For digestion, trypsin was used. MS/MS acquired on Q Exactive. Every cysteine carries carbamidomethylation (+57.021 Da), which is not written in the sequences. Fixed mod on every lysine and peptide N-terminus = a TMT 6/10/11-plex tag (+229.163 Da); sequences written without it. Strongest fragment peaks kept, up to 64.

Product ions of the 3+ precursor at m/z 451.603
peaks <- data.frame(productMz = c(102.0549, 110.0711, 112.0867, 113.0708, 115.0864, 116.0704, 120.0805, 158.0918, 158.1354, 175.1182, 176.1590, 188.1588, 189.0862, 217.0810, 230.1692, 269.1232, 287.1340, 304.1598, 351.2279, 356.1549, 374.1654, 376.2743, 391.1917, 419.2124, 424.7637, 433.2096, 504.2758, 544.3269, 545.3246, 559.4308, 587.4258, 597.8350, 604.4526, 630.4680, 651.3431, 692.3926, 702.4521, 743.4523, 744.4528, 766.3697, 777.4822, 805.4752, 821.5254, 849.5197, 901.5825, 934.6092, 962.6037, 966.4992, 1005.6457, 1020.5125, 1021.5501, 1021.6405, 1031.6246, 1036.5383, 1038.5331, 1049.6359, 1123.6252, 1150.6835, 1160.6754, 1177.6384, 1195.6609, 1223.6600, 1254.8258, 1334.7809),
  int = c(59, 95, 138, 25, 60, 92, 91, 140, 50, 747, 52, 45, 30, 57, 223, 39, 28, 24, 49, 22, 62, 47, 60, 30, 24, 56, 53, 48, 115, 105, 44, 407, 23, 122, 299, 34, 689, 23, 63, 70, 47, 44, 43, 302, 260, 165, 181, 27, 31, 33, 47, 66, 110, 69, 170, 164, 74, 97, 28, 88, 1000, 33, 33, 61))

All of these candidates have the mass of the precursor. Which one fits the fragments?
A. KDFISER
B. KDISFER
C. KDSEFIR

A; KDFISER.

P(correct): 99%
Fragment matches: 175.1182 y1, 304.1598 y2, 391.1917 y3, 504.2758 y4, 651.3431 y5, 766.3697 y6, 587.4258 b1, 702.4521 b2, 849.5197 b3, 962.6037 b4, 1049.6359 b5, 158.0918 y1-17, 287.1340 y2-17, 374.1654 y3-17, 1031.6246 b5-18, 1160.6754 b6-18, 559.4308 a1, 821.5254 a3, 934.6092 a4, 1021.6405 a5, 189.0862 SE-28 internal, 217.0810 SE internal, 102.0549 Imm-E, 112.0867 Imm-R-17, 120.0805 Imm-F, 230.1692 whole tag